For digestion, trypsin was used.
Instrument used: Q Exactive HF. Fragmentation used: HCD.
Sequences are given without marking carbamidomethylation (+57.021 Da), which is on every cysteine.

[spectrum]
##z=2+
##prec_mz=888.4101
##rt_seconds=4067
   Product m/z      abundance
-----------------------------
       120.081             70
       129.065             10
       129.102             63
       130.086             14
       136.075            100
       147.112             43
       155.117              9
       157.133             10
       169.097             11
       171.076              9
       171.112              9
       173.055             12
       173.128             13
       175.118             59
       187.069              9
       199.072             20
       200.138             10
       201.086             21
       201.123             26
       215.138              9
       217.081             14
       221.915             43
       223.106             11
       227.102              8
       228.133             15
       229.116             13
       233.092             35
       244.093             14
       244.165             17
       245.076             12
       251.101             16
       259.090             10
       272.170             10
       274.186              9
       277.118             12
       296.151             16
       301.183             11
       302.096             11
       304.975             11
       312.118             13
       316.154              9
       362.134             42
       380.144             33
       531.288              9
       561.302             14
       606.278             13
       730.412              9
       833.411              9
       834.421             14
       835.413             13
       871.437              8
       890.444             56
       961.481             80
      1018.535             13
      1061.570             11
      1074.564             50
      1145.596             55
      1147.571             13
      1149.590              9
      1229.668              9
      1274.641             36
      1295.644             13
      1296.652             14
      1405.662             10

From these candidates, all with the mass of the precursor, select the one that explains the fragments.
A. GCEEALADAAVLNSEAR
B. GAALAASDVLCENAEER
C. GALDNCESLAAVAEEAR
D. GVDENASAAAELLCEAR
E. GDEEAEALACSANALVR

E

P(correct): 0.99
Explained peaks: 173.055 [b2], 175.118 [y1], 274.186 [y2], 302.096 [b3], 730.412 [y7], 890.444 [y8], 961.481 [y9], 1074.564 [y10], 1145.596 [y11], 1274.641 [y12]